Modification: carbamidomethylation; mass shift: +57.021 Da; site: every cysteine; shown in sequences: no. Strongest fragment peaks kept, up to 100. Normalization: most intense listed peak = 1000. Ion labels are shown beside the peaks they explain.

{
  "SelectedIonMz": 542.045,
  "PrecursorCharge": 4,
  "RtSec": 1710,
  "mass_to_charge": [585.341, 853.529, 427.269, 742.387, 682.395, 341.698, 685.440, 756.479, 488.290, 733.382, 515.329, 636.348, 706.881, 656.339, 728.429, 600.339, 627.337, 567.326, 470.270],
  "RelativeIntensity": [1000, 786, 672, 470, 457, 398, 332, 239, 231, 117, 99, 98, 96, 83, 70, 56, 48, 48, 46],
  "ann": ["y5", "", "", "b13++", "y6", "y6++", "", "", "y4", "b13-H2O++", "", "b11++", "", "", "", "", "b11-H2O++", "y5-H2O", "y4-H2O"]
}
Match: ATEELKLKQETPDPPEALR [0.60]

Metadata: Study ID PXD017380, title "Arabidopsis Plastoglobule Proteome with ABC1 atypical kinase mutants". Organism(s): Arabidopsis thaliana. Conditions of this sample: strain: Col-0; time: 2.5 weeks growth; medium: soil, 16 hour photoperiod. Protease: trypsin. Spectra from Q Exactive.